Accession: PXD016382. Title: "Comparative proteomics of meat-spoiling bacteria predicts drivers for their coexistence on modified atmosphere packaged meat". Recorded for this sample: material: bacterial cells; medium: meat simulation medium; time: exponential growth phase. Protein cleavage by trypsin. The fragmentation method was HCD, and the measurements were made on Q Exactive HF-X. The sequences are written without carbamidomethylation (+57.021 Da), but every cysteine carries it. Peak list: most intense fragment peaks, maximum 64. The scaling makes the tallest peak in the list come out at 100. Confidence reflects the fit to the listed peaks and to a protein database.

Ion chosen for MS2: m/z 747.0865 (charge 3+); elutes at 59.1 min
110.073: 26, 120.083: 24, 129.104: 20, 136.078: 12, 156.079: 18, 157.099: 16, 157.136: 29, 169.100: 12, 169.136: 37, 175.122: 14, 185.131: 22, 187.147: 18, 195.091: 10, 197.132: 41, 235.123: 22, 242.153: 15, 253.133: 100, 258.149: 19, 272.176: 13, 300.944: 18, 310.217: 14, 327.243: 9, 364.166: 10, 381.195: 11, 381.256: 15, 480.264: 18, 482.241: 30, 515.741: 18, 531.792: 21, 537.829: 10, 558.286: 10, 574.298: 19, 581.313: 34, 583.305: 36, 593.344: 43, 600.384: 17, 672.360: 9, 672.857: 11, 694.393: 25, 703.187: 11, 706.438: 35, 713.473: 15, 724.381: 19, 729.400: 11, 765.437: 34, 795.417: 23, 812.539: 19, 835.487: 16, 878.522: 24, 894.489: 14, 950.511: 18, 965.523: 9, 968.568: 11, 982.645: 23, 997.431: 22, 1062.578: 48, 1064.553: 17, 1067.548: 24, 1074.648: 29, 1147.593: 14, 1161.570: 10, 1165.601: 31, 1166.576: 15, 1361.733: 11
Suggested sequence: HGTIALIEDNTPVIALVTQPH
Confidence: secure, 99%
Not ruled out: none
PTMs: none; Formula: C100H163N27O31; Monoisotopic mass: 2238.2008 Da; Error: +16.4 ppm; Share of listed intensity explained: 62%; Bonds covered: 16 of 20; Protein: Glutamine--fructose-6-phosphate aminotransferase [isomerizing] (glmS, A0A1D2L2N9); Observed mass: 2238.238 Da
Fragment ions: 253.133 [y2+]; 593.344 [b6+]; 197.132 [internal-PV]; 169.136 [internal-PV-CO]; 583.305 [b11++]; 706.438 [b7+]; 581.313 [y5+]; 765.437 [y7+]; 1165.601 [b11+]; 482.241 [y4+]; 1074.648 [y10+]; 157.136 [internal-IA-CO]; 110.073 [immonium H]; 694.393 [y6+]; 878.522 [y8+]; 185.131 [internal-IA]; 235.123 [y2-H2O+]; 574.298 [b11-H2O++]; 156.079 [y1+]; 480.264 [b5+]; 950.511 [b9+]; 1064.553 [b10+]; 835.487 [b8+]; 381.256 [internal-PVIA]; 1147.593 [b11-H2O+]; 310.217 [internal-PVI]; 672.857 [b13-NH3++]; 381.195 [y3+]; 1361.733 [b13+]; 729.400 [b14-NH3++]; 195.091 [b2+]; 537.829 [y10++]; 364.166 [y3-NH3+]; 672.360 [b13-H2O++]